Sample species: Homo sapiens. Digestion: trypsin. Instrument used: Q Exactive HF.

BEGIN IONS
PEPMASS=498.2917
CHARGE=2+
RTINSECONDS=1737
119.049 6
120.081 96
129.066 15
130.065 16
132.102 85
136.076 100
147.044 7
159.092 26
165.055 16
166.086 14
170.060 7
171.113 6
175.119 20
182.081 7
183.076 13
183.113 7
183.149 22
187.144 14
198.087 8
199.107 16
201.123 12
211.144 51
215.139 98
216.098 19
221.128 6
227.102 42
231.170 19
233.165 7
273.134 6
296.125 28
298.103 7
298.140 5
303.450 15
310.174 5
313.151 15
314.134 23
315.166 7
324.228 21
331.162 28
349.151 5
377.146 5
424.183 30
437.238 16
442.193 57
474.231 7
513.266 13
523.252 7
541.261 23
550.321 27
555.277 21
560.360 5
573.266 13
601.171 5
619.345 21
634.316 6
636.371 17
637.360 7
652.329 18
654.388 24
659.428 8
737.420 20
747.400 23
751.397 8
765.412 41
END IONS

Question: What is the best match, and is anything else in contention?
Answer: LPIPESQVI
Conf.: confident

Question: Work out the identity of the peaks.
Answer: y1 = 132.102, y2 = 231.170, b2 = 211.144, b3 = 324.228, b5 = 550.321, b6 = 637.360, b7 = 765.412, b6-H2O = 619.345, b7-H2O = 747.400, a2 = 183.149, a7 = 737.420, internal-PES-H2O = 296.125, internal-PES = 314.134, internal-SQV = 315.166, internal-PIPE = 437.238, internal-PESQ = 442.193, internal-PESQV = 541.261, internal-PIPESQ = 652.329